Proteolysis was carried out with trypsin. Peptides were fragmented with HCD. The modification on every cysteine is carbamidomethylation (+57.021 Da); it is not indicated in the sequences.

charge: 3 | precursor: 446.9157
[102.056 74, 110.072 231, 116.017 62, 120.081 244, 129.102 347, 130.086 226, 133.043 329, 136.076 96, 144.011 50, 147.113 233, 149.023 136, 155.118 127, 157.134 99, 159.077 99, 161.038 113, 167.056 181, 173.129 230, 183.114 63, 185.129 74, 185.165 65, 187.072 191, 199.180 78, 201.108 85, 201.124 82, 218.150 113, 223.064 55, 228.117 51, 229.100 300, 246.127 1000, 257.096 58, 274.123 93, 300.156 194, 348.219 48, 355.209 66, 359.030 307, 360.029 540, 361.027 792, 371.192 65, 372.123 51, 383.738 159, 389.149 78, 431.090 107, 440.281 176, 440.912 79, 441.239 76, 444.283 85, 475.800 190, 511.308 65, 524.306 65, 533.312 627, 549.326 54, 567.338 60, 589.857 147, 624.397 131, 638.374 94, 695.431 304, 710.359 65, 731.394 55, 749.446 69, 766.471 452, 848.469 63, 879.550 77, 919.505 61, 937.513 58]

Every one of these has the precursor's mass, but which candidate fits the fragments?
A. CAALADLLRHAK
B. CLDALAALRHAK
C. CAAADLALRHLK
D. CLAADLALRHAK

B, which is CLDALAALRHAK. Count of matched b and y ions: 6 for A, 16 for B, 2 for C and 10 for D.

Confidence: 0.99
Marked peaks:
y1: 147.11
y2: 218.15
y3: 355.21
y4: 511.31
y5: 624.40
y6: 695.43
y6 2+: 348.22
y7: 766.47
y7 2+: 383.74
y8: 879.55
y8 2+: 440.28
y9 2+: 475.80
y10 2+: 533.31
y11 2+: 589.86
b2: 274.12
b3: 389.15
y1-H2O: 129.10
y1-NH3: 130.09
y2-NH3: 201.12
y7-NH3: 749.45
y10-H2O 2+: 524.31
a1: 133.04
a2: 246.13
precursor-H2O 3+: 440.91
precursor-NH3 3+: 441.24
int(AL-CO): 157.13
int(DA-CO): 159.08
int(AL): 185.13
int(DA): 187.07
int(LDA): 300.16
int(DALA): 371.19
imm(H): 110.07